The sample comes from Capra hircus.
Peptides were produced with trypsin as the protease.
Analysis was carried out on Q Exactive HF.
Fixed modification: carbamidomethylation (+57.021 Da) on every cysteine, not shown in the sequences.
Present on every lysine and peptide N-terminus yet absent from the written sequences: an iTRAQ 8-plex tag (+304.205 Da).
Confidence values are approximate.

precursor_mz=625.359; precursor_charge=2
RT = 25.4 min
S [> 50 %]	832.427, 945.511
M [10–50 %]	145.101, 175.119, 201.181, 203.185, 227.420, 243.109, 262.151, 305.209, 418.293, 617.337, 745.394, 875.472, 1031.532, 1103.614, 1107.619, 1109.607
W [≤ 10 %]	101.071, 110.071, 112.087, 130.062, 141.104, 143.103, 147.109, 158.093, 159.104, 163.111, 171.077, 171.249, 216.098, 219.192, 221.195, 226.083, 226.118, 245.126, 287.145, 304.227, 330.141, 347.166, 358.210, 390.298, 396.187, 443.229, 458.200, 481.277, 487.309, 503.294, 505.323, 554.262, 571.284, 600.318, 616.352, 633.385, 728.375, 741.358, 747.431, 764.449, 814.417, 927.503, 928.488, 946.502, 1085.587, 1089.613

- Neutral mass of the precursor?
  Mass (neutral) 1248.703 Da, computed as (m/z − 1.00728) × 2.

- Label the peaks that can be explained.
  {"175.12": "y1 +R", "262.15": "y2 +S", "503.29": "y4 +QI", "617.34": "y5 +N", "745.39": "y6 +Q", "832.43": "y7 +S", "418.29": "b1 +L", "505.32": "b2 +S", "633.39": "b3 +Q", "747.43": "b4 +N", "158.09": "y1-NH3", "245.13": "y2-NH3", "358.21": "y3-NH3", "728.38": "y6-NH3", "814.42": "y7-H2O", "390.30": "a1", "616.35": "prec-H2O²⁺", "330.14": "internal SQN", "458.20": "internal SQNQ", "101.07": "Imm-Q", "112.09": "Imm-R-NH3"}

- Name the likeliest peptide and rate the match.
  LSQNQISR, probability 0.99

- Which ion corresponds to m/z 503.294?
  m/z 503.294 is due to y4, that is, the last 4 residues (QISR), charge 1+.

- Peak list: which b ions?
  b1, b2, b3 and b4.

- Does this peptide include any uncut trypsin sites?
  No missed cleavages.